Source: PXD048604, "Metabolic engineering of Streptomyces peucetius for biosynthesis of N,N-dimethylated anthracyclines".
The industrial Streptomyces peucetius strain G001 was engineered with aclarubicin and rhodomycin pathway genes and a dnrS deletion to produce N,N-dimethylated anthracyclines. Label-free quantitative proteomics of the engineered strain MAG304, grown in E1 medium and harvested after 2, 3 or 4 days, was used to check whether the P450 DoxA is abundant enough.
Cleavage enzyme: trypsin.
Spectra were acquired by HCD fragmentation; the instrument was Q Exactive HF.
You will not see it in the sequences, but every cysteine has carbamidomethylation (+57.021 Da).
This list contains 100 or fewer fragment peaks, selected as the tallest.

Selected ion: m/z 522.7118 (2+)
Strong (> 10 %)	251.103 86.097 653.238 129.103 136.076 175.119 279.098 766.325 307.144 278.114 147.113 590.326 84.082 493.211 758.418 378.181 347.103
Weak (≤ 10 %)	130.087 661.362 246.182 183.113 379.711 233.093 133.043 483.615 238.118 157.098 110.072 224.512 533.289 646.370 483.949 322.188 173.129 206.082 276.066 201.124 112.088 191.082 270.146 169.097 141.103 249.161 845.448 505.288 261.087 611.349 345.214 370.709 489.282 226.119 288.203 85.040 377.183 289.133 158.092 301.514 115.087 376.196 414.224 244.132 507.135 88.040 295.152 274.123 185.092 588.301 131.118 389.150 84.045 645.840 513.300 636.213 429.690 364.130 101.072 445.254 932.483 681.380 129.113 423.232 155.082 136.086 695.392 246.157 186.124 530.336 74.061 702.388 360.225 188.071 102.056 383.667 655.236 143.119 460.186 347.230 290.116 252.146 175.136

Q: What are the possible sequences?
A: DYLCDACK, probability 0.99

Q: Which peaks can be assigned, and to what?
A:
m/z 84.082: imm(K-NH3)
m/z 86.097: imm(L/I)
m/z 88.040: a1
m/z 129.103: y1-H2O
m/z 130.087: y1-NH3
m/z 133.043: imm(C(cam))
m/z 136.076: imm(Y)
m/z 147.113: y1
m/z 251.103: a2
m/z 261.087: b2-H2O
m/z 274.123: int. LC
m/z 276.066: int. CD
m/z 279.098: b2
m/z 289.133: y2-H2O
m/z 290.116: y2-NH3
m/z 307.144: y2
m/z 347.103: int. CDA
m/z 378.181: y3
m/z 383.667: y6++
m/z 389.150: int. LCD
m/z 460.186: int. LCDA
m/z 493.211: y4
m/z 507.135: int. CDAC
m/z 636.213: y5-NH3
m/z 653.238: y5
m/z 766.325: y6

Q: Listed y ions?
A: y1, y2, y3, y4, y5 and y6.